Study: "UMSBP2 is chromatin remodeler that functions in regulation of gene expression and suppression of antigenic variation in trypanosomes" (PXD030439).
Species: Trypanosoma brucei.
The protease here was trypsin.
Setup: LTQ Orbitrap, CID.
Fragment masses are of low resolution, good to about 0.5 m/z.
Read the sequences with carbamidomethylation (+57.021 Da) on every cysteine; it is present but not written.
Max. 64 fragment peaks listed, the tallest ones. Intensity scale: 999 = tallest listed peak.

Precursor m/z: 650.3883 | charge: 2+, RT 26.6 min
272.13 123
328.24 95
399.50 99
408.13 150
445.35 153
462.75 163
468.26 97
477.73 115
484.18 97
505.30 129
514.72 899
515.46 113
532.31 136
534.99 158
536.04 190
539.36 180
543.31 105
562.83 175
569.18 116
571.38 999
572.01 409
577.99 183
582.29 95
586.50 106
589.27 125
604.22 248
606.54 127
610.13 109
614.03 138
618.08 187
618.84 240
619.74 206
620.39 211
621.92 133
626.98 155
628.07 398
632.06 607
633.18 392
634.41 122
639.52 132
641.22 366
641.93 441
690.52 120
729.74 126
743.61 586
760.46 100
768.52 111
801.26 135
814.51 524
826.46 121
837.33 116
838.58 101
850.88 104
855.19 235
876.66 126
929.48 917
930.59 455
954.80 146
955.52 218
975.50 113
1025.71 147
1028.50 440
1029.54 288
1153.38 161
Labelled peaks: y4 (445.35); y7 (743.61); y8 (814.51); y9 (929.48); y10 (1028.50); y10 2+ (514.72); y11 2+ (571.38); b3 (272.13); b7 (628.07); b9 (855.19); b5-H2O (468.26); b9-H2O (837.33); precursor-H2O 2+ (641.22); y9 13C (930.59); y10 13C (1029.54)
Candidates:
#1 SAIVDAAQVVAKK 99%
Chemical formula: C57H102N16O18
Calculated mass: 1298.7558 Da
Matched intensity: 45%
Bonds covered: 7 of 12
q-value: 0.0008
Precursor neutral mass: 1298.762 Da
Order taken from the database: S1-A2, Q8-V9, V10-K13